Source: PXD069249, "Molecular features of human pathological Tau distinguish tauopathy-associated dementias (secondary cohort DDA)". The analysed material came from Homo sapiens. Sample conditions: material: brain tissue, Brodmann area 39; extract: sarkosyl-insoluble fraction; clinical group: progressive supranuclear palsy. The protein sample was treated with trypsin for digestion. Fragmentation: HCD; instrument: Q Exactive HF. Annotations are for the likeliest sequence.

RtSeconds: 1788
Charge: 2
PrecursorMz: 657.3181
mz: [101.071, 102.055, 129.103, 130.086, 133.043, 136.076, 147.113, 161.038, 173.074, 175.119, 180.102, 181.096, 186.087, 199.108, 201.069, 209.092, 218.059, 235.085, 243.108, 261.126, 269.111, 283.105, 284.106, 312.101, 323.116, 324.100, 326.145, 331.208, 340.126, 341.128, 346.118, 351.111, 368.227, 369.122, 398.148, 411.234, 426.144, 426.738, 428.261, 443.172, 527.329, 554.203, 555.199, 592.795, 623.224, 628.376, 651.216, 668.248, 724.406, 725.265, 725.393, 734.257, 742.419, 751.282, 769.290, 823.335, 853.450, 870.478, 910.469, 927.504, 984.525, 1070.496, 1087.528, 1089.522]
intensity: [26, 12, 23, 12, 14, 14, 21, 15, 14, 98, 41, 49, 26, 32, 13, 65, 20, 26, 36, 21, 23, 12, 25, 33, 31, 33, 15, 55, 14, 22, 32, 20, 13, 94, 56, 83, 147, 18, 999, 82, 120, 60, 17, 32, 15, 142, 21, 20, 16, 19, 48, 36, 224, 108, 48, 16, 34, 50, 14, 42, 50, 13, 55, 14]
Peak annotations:
| m/z | ion |
|---|---|
| 175.119 | y1 |
| 331.208 | y3 |
| 428.261 | y4 |
| 527.329 | y5 |
| 628.376 | y6 |
| 742.419 | y7 |
| 870.478 | y8 |
| 927.504 | y9 |
| 984.525 | y10 |
| 1087.528 | y11 |
| 592.795 | y12++ |
| 411.234 | y4-NH3 |
| 724.406 | y7-H2O |
| 725.393 | y7-NH3 |
| 853.450 | y8-NH3 |
| 426.738 | y8-H2O++ |
| 910.469 | y9-NH3 |
| 1070.496 | y11-NH3 |
| 209.092 | b2-H2O |
| 312.101 | b3-H2O |
| 369.122 | b4-H2O |
| 426.144 | b5-H2O |
| 554.203 | b6-H2O |
| 668.248 | b7-H2O |
| 769.290 | b8-H2O |
| 102.055 | a1 |
| 199.108 | a2 |
| 133.043 | int CG-CO |
| 161.038 | int CG |
| 173.074 | int PC-CO |
| 186.087 | int GQ |
| 201.069 | int PC |
| 218.059 | int CGG |
| 243.108 | int QN |
| 346.118 | int CGGQ |
| 443.172 | int PCGGQ |
| 101.071 | imm(Q) |
First choice: EPCGGQNTVPGVR - 99%
Precursor mass error: +1.7 ppm; Explained intensity: 80%; Backbone bonds with an ion: 11 of 12; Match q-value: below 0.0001; Protein match: Hyaluronan and proteoglycan link protein 1 (HAPLN1, P10915); Protein positions: 224-236